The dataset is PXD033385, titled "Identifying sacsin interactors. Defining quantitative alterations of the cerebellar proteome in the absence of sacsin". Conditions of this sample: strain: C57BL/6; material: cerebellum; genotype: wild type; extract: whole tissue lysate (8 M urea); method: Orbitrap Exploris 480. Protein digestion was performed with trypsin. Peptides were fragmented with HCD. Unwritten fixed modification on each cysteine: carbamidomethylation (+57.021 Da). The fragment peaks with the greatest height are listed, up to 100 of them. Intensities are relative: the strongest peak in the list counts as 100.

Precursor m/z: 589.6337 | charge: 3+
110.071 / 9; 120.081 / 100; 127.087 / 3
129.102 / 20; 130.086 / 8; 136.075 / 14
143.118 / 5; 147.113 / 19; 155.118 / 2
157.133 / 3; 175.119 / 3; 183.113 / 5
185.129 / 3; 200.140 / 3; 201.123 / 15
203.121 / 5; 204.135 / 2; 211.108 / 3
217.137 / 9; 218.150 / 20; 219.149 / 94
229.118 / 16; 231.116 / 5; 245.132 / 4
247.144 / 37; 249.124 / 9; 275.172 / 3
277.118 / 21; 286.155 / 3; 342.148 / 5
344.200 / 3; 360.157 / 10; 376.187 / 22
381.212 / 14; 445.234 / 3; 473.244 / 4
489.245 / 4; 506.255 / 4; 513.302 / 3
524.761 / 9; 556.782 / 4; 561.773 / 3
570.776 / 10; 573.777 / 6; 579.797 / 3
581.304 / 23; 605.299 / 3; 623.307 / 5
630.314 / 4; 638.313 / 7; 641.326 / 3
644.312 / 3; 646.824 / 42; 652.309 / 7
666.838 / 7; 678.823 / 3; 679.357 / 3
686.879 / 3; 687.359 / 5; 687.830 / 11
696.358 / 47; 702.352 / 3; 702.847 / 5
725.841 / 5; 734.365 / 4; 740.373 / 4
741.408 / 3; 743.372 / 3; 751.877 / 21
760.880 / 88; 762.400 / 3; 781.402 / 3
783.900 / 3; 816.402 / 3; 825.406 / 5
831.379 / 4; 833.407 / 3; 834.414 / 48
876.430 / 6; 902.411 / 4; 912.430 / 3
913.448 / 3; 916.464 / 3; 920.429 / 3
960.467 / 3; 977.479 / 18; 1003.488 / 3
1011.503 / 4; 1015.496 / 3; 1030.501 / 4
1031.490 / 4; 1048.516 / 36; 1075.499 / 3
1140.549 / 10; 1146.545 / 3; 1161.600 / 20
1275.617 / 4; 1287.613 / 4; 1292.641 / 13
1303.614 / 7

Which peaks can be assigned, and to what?
y1 +K at 147.113, y2 +A at 218.150, y3 +Y at 381.212, y5 +SH at 605.299, y7 +DR at 876.430, y8 +T at 977.479, y8 2+ at 489.245, y9 +A at 1048.516, y9 2+ at 524.761, y10 +L at 1161.600, y10 2+ at 581.304, y11 +M at 1292.641, y11 2+ at 646.824, y12 2+ +V at 696.358, y13 2+ +E at 760.880, y14 2+ +F at 834.414, b2 +VF at 247.144, b3 +E at 376.187, y1-H2O at 129.102, y1-NH3 at 130.086, y2-H2O at 200.140, y2-NH3 at 201.123, y9-H2O at 1030.501, y9-NH3 at 1031.490, y11-NH3 at 1275.617, y11-NH3 2+ at 638.313, y12-H2O 2+ at 687.359, y13-H2O 2+ at 751.877, y14-H2O 2+ at 825.406, a2 at 219.149, internal LA-CO at 157.133, internal LA at 185.129, internal VM-CO at 203.121, internal EV-H2O at 211.108, internal ML-CO at 217.137, internal EV at 229.118, internal VM at 231.116, internal ML at 245.132, internal FE-CO at 249.124, internal FE at 277.118, internal EVM-H2O at 342.148, internal VML at 344.200, internal EVM at 360.157, internal EVML at 473.244, Imm-H at 110.071, Imm-F at 120.081, Imm-Y at 136.075

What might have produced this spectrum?
  VFEVMLATDRSHYAK [near certain, 99%]

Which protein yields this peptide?
Protein-L-isoaspartate(D-aspartate) O-methyltransferase (PCMT1, P22061, Homo sapiens), residues 28 to 42 (shared; other genes: 1).

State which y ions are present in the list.
y1, y2, y3, y5, y7, y8, y9, y10, y11, y12, y13 and y14.

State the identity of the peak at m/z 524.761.
mz=524.761; ion=y9 2+; description=the last 9 residues (ATDRSHYAK), charge 2+